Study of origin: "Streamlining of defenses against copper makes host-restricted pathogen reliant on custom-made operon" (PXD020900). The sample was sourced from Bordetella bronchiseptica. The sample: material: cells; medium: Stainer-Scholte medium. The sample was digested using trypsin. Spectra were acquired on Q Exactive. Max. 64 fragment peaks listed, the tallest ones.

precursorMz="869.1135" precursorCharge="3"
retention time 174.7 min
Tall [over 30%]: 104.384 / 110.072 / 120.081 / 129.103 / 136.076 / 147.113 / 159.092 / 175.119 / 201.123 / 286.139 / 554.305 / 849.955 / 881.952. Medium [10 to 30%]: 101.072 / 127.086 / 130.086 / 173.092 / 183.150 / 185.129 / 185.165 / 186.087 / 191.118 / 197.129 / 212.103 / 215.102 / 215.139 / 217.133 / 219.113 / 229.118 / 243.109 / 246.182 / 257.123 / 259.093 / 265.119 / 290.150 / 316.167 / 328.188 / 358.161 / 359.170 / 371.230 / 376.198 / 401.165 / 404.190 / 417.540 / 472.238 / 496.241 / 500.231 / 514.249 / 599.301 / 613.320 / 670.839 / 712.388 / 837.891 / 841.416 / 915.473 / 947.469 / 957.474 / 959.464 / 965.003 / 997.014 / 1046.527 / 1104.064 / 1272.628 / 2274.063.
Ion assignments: 175.119 is y1 +R, 670.839 is y12^2+, 881.952 is y16^2+, 947.469 is y17^2+ +M, 997.014 is y18^2+ +V, 1046.527 is y19^2+ +V, 1104.064 is y20^2+ +D, 286.139 is b3 +LGD, 514.249 is b5 +ID, 613.320 is b6 +V, 712.388 is b7 +V, 849.955 is y16-64^2+, 915.473 is y17-64^2+, 965.003 is y18-64^2+, 496.241 is b5-18, 328.188 is IDV internal, 401.165 is GDID internal, 101.072 is imm. Q, 110.072 is imm. H
What it could be: {"LGDIDVVMPIPDSSRPAAM[Oxidation]QLAHR": 0.90}
Molecular formula: C111H185N33O35S2 | Error: +1.3 ppm | Share of listed intensity explained: 35% | Cleavages seen: 8 of 23 | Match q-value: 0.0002 | Precursor neutral mass: 2604.319 Da